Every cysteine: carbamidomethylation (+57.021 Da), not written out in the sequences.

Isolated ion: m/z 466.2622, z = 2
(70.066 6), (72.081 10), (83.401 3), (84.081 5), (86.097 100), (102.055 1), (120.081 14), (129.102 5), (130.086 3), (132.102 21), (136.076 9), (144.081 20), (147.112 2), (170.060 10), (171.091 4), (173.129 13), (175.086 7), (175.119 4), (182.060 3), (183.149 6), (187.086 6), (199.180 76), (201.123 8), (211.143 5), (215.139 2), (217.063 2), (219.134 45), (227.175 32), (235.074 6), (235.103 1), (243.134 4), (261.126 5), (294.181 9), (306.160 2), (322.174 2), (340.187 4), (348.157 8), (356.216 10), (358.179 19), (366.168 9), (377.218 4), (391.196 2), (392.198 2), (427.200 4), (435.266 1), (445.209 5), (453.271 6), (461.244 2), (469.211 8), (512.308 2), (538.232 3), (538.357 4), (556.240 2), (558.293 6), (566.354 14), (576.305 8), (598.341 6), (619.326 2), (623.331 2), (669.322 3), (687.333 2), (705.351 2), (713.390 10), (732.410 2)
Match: LIEPLM[+15.9949]SL (confidence 0.99)
Modifications: oxidation on M6; Molecular formula: C42H74N8O13S; Theoretical neutral mass: 930.5096 Da; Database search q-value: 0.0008; Observed mass: 930.510 Da
Peak assignments: 70.066 = immonium P, 86.097 = immonium L/I, 102.055 = immonium E, 132.102 = y_1, 183.149 = int(PL-CO), 199.180 = a_2, 201.123 = y_2-H2O, 211.143 = int(PL), 215.139 = int(IE-CO), 217.063 = int(M[+15.9949]S-H2O), 219.134 = y_2, 227.175 = b_2, 235.074 = int(M[+15.9949]S), 243.134 = int(IE), 261.126 = int(LM[+15.9949]), 322.174 = int(IEP-H2O), 340.187 = int(IEP), 348.157 = y_3-H2O, 356.216 = b_3, 358.179 = int(PLM[+15.9949]), 366.168 = y_3, 445.209 = int(PLM[+15.9949]S), 453.271 = b_4, 461.244 = y_4-H2O, 512.308 = y_5-CH4SO, 538.357 = a_5, 558.293 = y_5-H2O, 566.354 = b_5, 576.305 = y_5, 687.333 = y_6-H2O, 705.351 = y_6, 713.390 = b_6

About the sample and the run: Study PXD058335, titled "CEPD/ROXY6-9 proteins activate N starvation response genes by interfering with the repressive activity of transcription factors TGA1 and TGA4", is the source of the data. The biological source of the sample is Arabidopsis thaliana. Experimental condition: strain: Col-0; material: root; treatment: biotin 150 µM, 1 h; extract: streptavidin pull-down of biotinylated proteins. The proteins underwent trypsin digestion. Measurements were performed with Q Exactive HF as the instrument. Fragment m/z values are singly charged equivalents where a charge could be assigned, and as recorded otherwise.